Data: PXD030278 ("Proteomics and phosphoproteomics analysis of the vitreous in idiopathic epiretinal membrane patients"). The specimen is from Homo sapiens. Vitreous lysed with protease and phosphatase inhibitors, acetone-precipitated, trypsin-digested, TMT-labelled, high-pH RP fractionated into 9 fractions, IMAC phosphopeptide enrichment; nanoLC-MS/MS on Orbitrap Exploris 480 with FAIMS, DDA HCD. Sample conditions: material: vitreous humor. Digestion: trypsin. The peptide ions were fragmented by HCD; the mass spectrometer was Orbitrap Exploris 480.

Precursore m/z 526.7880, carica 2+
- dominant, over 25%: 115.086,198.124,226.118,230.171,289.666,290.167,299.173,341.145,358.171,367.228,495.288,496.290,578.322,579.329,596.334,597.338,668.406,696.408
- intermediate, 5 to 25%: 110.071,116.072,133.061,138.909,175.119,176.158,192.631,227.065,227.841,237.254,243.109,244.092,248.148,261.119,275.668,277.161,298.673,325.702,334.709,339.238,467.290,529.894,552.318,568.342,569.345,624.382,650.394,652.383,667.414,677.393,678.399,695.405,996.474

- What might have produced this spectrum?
  [+229.1629]-HQTVPQN (prob. 0.99)

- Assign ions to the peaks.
  - 133.061: y1
- 261.119: y2
- 358.171: y3
- 367.228: b1
- 495.288: b2
- 596.334: b3
- 695.405: b4
- 243.109: y2-H2O
- 244.092: y2-NH3
- 341.145: y3-NH3
- 578.322: b3-H2O
- 677.393: b4-H2O
- 339.238: a1
- 467.290: a2
- 568.342: a3
- 110.071: Imm-H
- 230.171: tag ion

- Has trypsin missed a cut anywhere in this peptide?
  No, none.

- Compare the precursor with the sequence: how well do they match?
  We calculate m/z 526.7880, so the error is +0.1 ppm.

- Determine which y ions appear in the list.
  y1, y2 and y3.

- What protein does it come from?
  Serotransferrin (TF, P02787), residues 554 to 560.